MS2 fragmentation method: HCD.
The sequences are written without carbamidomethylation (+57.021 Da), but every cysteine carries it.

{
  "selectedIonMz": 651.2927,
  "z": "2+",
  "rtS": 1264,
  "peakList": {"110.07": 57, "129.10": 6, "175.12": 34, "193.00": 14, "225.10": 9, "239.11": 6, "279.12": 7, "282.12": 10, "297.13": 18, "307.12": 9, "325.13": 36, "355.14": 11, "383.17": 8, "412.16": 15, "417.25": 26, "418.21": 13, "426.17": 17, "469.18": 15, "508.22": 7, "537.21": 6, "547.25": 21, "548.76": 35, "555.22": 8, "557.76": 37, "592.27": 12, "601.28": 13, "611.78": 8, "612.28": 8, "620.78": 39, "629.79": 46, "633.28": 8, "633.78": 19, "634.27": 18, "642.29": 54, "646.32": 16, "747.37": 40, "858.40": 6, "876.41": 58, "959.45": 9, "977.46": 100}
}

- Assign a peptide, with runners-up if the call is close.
  (carb)-GSHTETVEQDR (confident)

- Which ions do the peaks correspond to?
  - y1, 175.12
- y3, 418.21
- y4, 547.25
- y5, 646.32
- y6, 747.37
- y7, 876.41
- y8, 977.46
- y9^2, 557.76
- y10^2, 601.28
- b3, 325.13
- b4, 426.17
- b5, 555.22
- y7-H2O, 858.40
- y8-H2O, 959.45
- y9-H2O^2, 548.76
- y10-H2O^2, 592.27
- b3-H2O, 307.12
- b5-H2O, 537.21
- a3, 297.13
- precursor-H2O^2, 642.29
- int. SH, 225.10
- int. HT, 239.11
- imm(H), 110.07

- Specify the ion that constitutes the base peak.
  That peak, m/z 977.46, is y8: the last 8 residues (TETVEQDR), charge 1+.